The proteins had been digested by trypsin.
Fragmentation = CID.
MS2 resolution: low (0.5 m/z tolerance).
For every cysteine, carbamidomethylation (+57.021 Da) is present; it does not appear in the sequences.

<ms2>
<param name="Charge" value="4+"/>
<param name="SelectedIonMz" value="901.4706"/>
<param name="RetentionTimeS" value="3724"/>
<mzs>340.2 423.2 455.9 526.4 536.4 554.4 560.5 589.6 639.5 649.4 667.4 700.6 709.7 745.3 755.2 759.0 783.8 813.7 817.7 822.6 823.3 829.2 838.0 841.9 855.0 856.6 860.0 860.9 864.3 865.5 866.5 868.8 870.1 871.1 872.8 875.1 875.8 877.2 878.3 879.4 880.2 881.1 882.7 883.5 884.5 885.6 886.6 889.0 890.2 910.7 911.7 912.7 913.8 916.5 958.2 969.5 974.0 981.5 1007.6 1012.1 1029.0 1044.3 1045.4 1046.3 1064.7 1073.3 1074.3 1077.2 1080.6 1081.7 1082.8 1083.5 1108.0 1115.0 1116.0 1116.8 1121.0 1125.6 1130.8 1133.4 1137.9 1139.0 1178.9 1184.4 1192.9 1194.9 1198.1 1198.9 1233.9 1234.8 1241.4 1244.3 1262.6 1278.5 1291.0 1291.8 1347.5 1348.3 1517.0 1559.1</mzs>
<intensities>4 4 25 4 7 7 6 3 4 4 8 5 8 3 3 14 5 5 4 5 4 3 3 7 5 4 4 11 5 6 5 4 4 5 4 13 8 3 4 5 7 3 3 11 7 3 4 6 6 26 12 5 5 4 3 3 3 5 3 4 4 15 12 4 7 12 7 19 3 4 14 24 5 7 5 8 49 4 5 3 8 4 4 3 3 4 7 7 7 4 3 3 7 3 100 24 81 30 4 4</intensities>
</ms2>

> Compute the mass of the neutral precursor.
First m/z − 1.00728, then × 4: 3601.853 Da.

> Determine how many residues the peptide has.
Residue count: 34.

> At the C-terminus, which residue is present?
Lysine (K)

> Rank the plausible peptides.
* DVTGFVLGGHGDDM(+15.99)VPLVRYSYAGGIPLETLIPK, probability 0.98

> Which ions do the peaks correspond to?
1291.0 is b25^2, 1347.5 is b26^2, 1121.0 is b32^3, 910.7 is y8, 455.9 is y8^2, 1044.3 is y19^2, 759.0 is b15^2, 911.7 is y8 iso1, 1073.3 is b20^2, 860.9 is b25^3, 1137.9 is y11, 1116.8 is b21^2, 1198.1 is b22^2, 813.7 is y7, 1139.0 is y11 iso1, 1080.6 is y10

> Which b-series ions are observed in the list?
b15, b20, b21, b22, b25, b26 and b32.

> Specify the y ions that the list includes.
y7, y8, y10, y11 and y19.

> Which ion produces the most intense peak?
m/z 1291.0 is due to b25^2, that is, the first 25 residues (DVTGFVLGGHGDDMVPLVRYSYAGG), charge 2+.